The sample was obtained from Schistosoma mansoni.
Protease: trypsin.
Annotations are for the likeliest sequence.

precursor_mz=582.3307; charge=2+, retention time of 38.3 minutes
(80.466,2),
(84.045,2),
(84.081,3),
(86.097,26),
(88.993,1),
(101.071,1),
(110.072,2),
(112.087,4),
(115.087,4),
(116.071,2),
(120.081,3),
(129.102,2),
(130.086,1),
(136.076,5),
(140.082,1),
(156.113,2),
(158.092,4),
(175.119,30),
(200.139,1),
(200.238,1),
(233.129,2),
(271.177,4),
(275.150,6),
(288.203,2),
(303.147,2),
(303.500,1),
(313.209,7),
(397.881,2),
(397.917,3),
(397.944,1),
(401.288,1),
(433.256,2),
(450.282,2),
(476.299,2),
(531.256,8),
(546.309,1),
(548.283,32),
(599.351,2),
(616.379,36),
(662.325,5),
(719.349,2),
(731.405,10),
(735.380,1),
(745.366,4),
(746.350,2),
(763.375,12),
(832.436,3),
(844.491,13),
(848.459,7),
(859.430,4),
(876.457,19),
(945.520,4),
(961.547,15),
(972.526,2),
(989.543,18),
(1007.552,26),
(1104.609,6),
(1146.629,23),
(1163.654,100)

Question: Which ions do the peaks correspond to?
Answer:
175.119  y1
288.203  y2
401.288  y3
616.379  y5
731.405  y6
844.491  y7
1007.552  y8
433.256  b3
548.283  b4
662.325  b5
763.375  b6
876.457  b7
989.543  b8
158.092  y1-NH3
271.177  y2-NH3
599.351  y5-NH3
303.147  b2-NH3
531.256  b4-NH3
745.366  b6-H2O
746.350  b6-NH3
859.430  b7-NH3
735.380  a6
848.459  a7
961.547  a8
1163.654  p
86.097  immonium L/I
112.087  immonium R-NH3
136.076  immonium Y

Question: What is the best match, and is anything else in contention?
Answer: RYIDNTLLR
Estimated probability: 99%

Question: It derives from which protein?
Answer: Hypotheticial protein (A0A3Q0KSS6), residues 24 to 32.